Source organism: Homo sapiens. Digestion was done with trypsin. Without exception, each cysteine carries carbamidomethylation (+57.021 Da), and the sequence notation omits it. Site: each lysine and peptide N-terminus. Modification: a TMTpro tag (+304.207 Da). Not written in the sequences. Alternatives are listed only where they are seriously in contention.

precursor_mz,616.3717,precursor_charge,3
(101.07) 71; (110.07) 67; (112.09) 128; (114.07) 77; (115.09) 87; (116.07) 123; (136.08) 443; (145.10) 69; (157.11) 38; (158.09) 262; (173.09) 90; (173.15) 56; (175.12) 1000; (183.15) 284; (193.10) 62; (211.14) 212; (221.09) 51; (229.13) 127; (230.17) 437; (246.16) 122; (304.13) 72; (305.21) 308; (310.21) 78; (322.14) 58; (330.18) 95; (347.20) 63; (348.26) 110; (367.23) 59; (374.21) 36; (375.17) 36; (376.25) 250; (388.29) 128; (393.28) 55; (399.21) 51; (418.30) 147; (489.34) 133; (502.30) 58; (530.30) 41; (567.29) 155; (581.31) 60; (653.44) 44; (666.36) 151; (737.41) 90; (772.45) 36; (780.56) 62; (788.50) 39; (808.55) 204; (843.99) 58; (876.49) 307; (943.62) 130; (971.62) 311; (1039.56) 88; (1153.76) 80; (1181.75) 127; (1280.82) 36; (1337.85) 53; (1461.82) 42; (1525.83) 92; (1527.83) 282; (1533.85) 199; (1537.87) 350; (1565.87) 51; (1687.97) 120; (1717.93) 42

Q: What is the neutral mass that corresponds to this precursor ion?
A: The value is 1846.093 Da, the product of (m/z − 1.00728) and 3.

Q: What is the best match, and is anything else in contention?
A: AKYPIVGYTAR
Estimated probability: 0.99

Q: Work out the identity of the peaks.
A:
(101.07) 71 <?>; (110.07) 67 <?>; (112.09) 128 <immonium R-NH3>; (114.07) 77 <?>; (115.09) 87 <?>; (116.07) 123 <?>; (136.08) 443 <immonium Y>; (145.10) 69 <internal TA-CO>; (157.11) 38 <y1-H2O>; (158.09) 262 <y1-NH3>; (173.09) 90 <internal TA>; (173.15) 56 <?>; (175.12) 1000 <y1>; (183.15) 284 <internal PI-CO>; (193.10) 62 <internal GY-CO>; (211.14) 212 <internal PI>; (221.09) 51 <internal GY>; (229.13) 127 <y2-NH3>; (230.17) 437 <?>; (246.16) 122 <y2>; (304.13) 72 <internal GYT-H2O>; (305.21) 308 <whole tag>; (310.21) 78 <internal PIV>; (322.14) 58 <internal GYT>; (330.18) 95 <y3-NH3>; (347.20) 63 <y3>; (348.26) 110 <a1>; (367.23) 59 <internal PIVG>; (374.21) 36 <internal YPI>; (375.17) 36 <?>; (376.25) 250 <b1>; (388.29) 128 <?>; (393.28) 55 <?>; (399.21) 51 <?>; (418.30) 147 <?>; (489.34) 133 <?>; (502.30) 58 <?>; (530.30) 41 <internal PIVGY>; (567.29) 155 <y5>; (581.31) 60 <?>; (653.44) 44 <?>; (666.36) 151 <y6>; (737.41) 90 <?>; (772.45) 36 <?>; (780.56) 62 <a2>; (788.50) 39 <?>; (808.55) 204 <b2>; (843.99) 58 <?>; (876.49) 307 <y8>; (943.62) 130 <a3>; (971.62) 311 <b3>; (1039.56) 88 <y9>; (1153.76) 80 <a5>; (1181.75) 127 <b5>; (1280.82) 36 <b6>; (1337.85) 53 <b7>; (1461.82) 42 <?>; (1525.83) 92 <?>; (1527.83) 282 <?>; (1533.85) 199 <?>; (1537.87) 350 <?>; (1565.87) 51 <?>; (1687.97) 120 <?>; (1717.93) 42 <?>

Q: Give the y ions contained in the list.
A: y1, y2, y3, y5, y6, y8 and y9.

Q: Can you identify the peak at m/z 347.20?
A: m/z 347.20 is identified as y3, representing the last 3 residues (TAR), charge 1+.

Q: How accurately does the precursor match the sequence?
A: The theoretical value, m/z 616.3727, yields a relative error of -1.6 ppm.

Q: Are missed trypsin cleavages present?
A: Cleavage was missed after K2, for a total of 1.